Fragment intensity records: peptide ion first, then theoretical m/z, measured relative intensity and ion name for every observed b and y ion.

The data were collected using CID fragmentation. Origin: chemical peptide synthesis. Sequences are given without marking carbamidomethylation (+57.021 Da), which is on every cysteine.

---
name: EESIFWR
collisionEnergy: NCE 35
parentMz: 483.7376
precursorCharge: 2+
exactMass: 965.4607
mzs: [175.119, 259.092, 311.179, 346.124, 354.695, 361.198, 419.216, 459.209, 508.267, 606.277, 621.351, 708.383, 792.356, 837.425]
intensities: [53, 22, 2, 5, 31, 294, 1, 9, 1000, 4, 31, 86, 3, 1]
ann: ["y1", "b2", "y4^2", "b3", "y5^2", "y2", "y6^2", "b4", "y3", "b5", "y4", "y5", "b6", "y6"]

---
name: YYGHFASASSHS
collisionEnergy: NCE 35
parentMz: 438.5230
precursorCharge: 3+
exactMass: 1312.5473
mzs: [209.090, 243.109, 244.609, 261.111, 288.125, 323.643, 327.134, 330.141, 334.645, 370.164, 384.155, 397.177, 413.680, 417.173, 449.198, 465.707, 488.210, 492.714, 494.218, 521.214, 536.230, 575.242, 575.749, 604.760, 646.279, 668.283, 739.320, 793.348, 826.352, 897.389, 1071.453]
intensities: [7, 16, 19, 5, 26, 7, 182, 34, 32, 133, 6, 27, 65, 185, 22, 57, 103, 4, 1000, 56, 4, 633, 633, 27, 71, 5, 41, 57, 14, 2, 1]
ann: ["y4^2", "y2", "y5^2", "b4^2", "y6^2", "y7^2", "b2", "y3", "b5^2", "b6^2", "b3", "y8^2", "b7^2", "y4", "b8^2", "y9^2", "y5", "b9^2", "y10^2", "b4", "b10^2", "y6", "y11^2", "b11^2", "y7", "b5", "b6", "y8", "b7", "b8", "b10"]

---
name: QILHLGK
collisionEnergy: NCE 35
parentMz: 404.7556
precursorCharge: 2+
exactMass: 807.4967
mzs: [147.113, 204.134, 227.642, 242.150, 284.184, 303.192, 317.218, 331.703, 340.726, 355.234, 454.277, 492.293, 567.361, 605.377, 662.398, 680.445]
intensities: [42, 143, 10, 221, 84, 1, 224, 62, 19, 62, 219, 41, 1000, 74, 97, 104]
ann: ["y1", "y2", "y4^2", "b2", "y5^2", "b5^2", "y3", "b6^2", "y6^2", "b3", "y4", "b4", "y5", "b5", "b6", "y6"]

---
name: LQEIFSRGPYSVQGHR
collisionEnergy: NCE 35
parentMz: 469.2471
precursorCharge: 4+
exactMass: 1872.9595
mzs: [156.593, 166.424, 175.119, 185.103, 199.447, 228.458, 242.150, 249.133, 282.812, 298.667, 312.178, 315.163, 334.170, 342.183, 369.199, 371.193, 386.204, 415.215, 437.743, 472.241, 484.277, 497.258, 500.752, 501.932, 514.780, 544.946, 567.290, 578.802, 587.632, 596.311, 596.326, 622.318, 631.345, 639.828, 683.358, 689.362, 695.852, 718.377, 752.394, 753.391, 781.902, 816.916, 846.422, 874.478, 931.500, 943.474, 1000.496, 1191.616, 1243.629, 1278.648, 1377.716]
intensities: [4, 3, 15, 8, 7, 7, 130, 32, 4, 25, 16, 4, 5, 18, 170, 34, 6, 23, 10, 2, 13, 213, 15, 183, 3, 1000, 14, 12, 184, 58, 58, 74, 171, 118, 14, 29, 162, 3, 16, 6, 1, 1, 2, 4, 1, 2, 2, 1, 1, 1, 1]
ann: ["y2^2", "y4^3", "y1", "y3^2", "y5^3", "y6^3", "b2", "y4^2", "y7^3", "y5^2", "y2", "y8^3", "y9^3", "y6^2", "y3", "b3", "y10^3", "y11^3", "b7^2", "y8^2", "b4", "y4", "y9^2", "y13^3", "b9^2", "y14^3", "b15^3", "y10^2", "y15^3", "b10^2", "y5", "y11^2", "b5", "b11^2", "y6", "b12^2", "y12^2", "b6", "y13^2", "b13^2", "b14^2", "y14^2", "y7", "b7", "b8", "y8", "y9", "b10", "y11", "b11", "b12"]

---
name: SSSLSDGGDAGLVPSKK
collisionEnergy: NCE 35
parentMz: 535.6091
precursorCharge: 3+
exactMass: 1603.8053
mzs: [175.071, 230.150, 262.103, 275.208, 336.226, 362.240, 364.737, 375.187, 400.255, 457.769, 459.293, 462.219, 486.280, 514.790, 558.361, 572.304, 577.246, 615.820, 634.268, 672.362, 691.289, 715.878, 728.466, 759.394, 799.504, 806.316, 877.353, 914.531, 934.375, 971.552, 1028.573, 1047.459, 1146.527]
intensities: [46, 3, 9, 1, 1, 1, 3, 18, 30, 5, 34, 14, 5, 69, 9, 121, 6, 340, 1, 120, 1, 1000, 7, 35, 3, 3, 1, 1, 1, 1, 1, 2, 1]
ann: ["b2", "y4^2", "b3", "y2", "y6^2", "y3", "y7^2", "b4", "y8^2", "y9^2", "y4", "b5", "y10^2", "y11^2", "y5", "y12^2", "b6", "y13^2", "b7", "y14^2", "b8", "y15^2", "y7", "y16^2", "y8", "b9", "b10", "y9", "b11", "y10", "y11", "b12", "b13"]

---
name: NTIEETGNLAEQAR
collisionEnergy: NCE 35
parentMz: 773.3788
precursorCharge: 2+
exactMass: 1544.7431
mzs: [216.098, 246.156, 329.182, 374.215, 401.214, 429.725, 458.225, 480.249, 503.257, 544.770, 574.294, 587.267, 609.291, 665.833, 687.378, 688.315, 716.357, 745.336, 801.421, 858.443, 859.379, 959.490, 972.463, 1043.500, 1088.533, 1172.543, 1217.576, 1300.602, 1330.660, 1371.639]
intensities: [5, 97, 161, 358, 1, 1, 170, 6, 1000, 17, 947, 162, 34, 434, 287, 334, 35, 58, 317, 953, 427, 745, 425, 362, 551, 215, 782, 149, 128, 162]
ann: ["b2", "y2", "b3", "y3", "y7^2", "y8^2", "b4", "y9^2", "y4", "y10^2", "y5", "b5", "y11^2", "y12^2", "y6", "b6", "y13^2", "b7", "y7", "y8", "b8", "y9", "b9", "b10", "y10", "b11", "y11", "b12", "y12", "b13"]